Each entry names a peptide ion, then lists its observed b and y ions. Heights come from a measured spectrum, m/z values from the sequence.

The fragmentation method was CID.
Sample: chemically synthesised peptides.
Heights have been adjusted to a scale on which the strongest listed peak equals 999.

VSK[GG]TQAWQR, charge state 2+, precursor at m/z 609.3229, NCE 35
175.12 <50> = y1
187.11 <10> = b2
303.18 <250> = y2
329.68 <20> = b5++
429.25 <210> = b3
489.26 <420> = y3
516.27 <739> = y7++
530.29 <100> = b4
560.29 <999> = y4
658.35 <130> = b5
688.35 <320> = y5
729.39 <180> = b6
789.40 <689> = y6
915.47 <150> = b7
1031.54 <50> = y7
1043.53 <230> = b8

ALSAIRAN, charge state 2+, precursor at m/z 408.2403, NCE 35
133.06 <20> = y1
185.13 <350> = b2
204.10 <20> = y2
272.16 <80> = b3
316.18 <100> = y6++
342.21 <20> = b7++
343.20 <90> = b4
360.20 <120> = y3
372.72 <60> = y7++
456.28 <80> = b5
473.28 <200> = y4
544.32 <120> = y5
612.38 <50> = b6
631.35 <999> = y6
683.42 <50> = b7

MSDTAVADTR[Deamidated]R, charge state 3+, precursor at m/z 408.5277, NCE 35
175.12 <300> = y1
217.13 <70> = y3++
219.08 <50> = b2
274.64 <240> = y4++
310.16 <759> = y5++
332.20 <130> = y2
334.11 <40> = b3
359.70 <250> = y6++
395.21 <90> = y7++
433.25 <250> = y3
435.15 <50> = b4
445.74 <10> = y8++
503.25 <90> = y9++
506.19 <719> = b5
525.23 <20> = b10++
546.77 <120> = y10++
548.28 <709> = y4
605.26 <999> = b6
619.32 <440> = y5
676.30 <120> = b7
718.38 <40> = y6
791.32 <30> = b8

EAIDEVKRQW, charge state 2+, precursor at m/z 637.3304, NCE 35
201.09 <105> = b2
205.10 <53> = y1
333.16 <53> = y2
358.71 <105> = y5++
423.24 <263> = y6++
429.20 <105> = b4
480.75 <526> = y7++
489.26 <999> = y3
535.29 <946> = b9++
537.29 <894> = y8++
558.24 <105> = b5
572.81 <683> = y9++
617.35 <894> = y4
657.31 <105> = b6
716.42 <631> = y5
845.46 <579> = y6
941.51 <210> = b8
960.49 <579> = y7
1069.56 <53> = b9
1073.57 <105> = y8

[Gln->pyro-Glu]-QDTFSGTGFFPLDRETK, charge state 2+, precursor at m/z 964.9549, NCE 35
328.11 <30> = b3
475.18 <90> = b4
503.27 <10> = y8++
533.30 <390> = y4
562.21 <90> = b5
605.32 <30> = y10++
648.33 <100> = y5
655.84 <50> = y11++
684.35 <160> = y12++
720.28 <70> = b7
727.87 <80> = y13++
761.42 <60> = y6
777.30 <80> = b8
801.40 <70> = y14++
841.38 <130> = b15++
851.93 <639> = y15++
858.47 <999> = y7
924.37 <80> = b9
1005.54 <390> = y8
1071.44 <30> = b10
1152.60 <100> = y9
1209.63 <230> = y10
1310.67 <50> = y11
1367.70 <90> = y12
1454.73 <50> = y13
1552.71 <20> = b14
1681.75 <130> = b15
1782.80 <40> = b16

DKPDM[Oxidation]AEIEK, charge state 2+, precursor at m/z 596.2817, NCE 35
244.13 <122> = b2
276.16 <33> = y2
295.16 <11> = y5++
389.24 <33> = y3
456.21 <89> = b4
474.72 <278> = y8++
518.28 <100> = y4
523.23 <55> = b9++
538.77 <333> = y9++
589.32 <55> = y5
674.28 <22> = b6
736.35 <178> = y6
803.32 <33> = b7
851.38 <33> = y7
916.41 <22> = b8
948.43 <999> = y8
1045.45 <33> = b9